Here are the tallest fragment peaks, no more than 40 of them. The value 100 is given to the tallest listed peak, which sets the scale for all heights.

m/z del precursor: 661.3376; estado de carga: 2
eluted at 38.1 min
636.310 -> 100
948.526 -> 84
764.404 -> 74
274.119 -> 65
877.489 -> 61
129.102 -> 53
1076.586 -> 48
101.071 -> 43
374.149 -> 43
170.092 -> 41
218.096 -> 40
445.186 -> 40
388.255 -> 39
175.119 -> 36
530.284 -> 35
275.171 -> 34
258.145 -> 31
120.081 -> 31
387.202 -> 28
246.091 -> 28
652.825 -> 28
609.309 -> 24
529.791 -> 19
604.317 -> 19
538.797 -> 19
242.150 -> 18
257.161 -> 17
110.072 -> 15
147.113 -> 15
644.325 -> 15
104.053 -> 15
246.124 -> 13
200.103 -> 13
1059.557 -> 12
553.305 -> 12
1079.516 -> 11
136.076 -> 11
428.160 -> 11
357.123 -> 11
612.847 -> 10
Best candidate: NMQALKGQFER (near certain, 99%)
Formula: C56H92N18O17S
Calculated mass: 1320.6609 Da
Matched intensity: 64%
Cleavages seen: 7 of 10
Species: Homo sapiens
Observed mass: 1320.661 Da
Stretches of unproven order: G7-E10
What each peak is:
636.310 -> 100 <y(5)+>
948.526 -> 84 <y(8)+>
764.404 -> 74 <y(6)+>
274.119 -> 65 <none>
877.489 -> 61 <y(7)+>
129.102 -> 53 <none>
1076.586 -> 48 <y(9)+>
101.071 -> 43 <Q immonium>
374.149 -> 43 <b(3)+>
170.092 -> 41 <none>
218.096 -> 40 <a(2)+>
445.186 -> 40 <b(4)+>
388.255 -> 39 <none>
175.119 -> 36 <y(1)+>
530.284 -> 35 <y(9)-NH3++>
275.171 -> 34 <none>
258.145 -> 31 <none>
120.081 -> 31 <F immonium>
387.202 -> 28 <none>
246.091 -> 28 <b(2)+>
652.825 -> 28 <p-NH3++>
609.309 -> 24 <none>
529.791 -> 19 <y(9)-H2O++>
604.317 -> 19 <y(10)++>
538.797 -> 19 <y(9)++>
242.150 -> 18 <none>
257.161 -> 17 <none>
110.072 -> 15 <none>
147.113 -> 15 <none>
644.325 -> 15 <none>
104.053 -> 15 <M immonium>
246.124 -> 13 <none>
200.103 -> 13 <int. QA>
1059.557 -> 12 <y(9)-NH3+>
553.305 -> 12 <none>
1079.516 -> 11 <none>
136.076 -> 11 <none>
428.160 -> 11 <b(4)-NH3+>
357.123 -> 11 <b(3)-NH3+>
612.847 -> 10 <none>

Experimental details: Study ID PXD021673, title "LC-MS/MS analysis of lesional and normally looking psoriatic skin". Organism(s): Homo sapiens. Digestion protease: trypsin. Instrument: Q Exactive, HCD.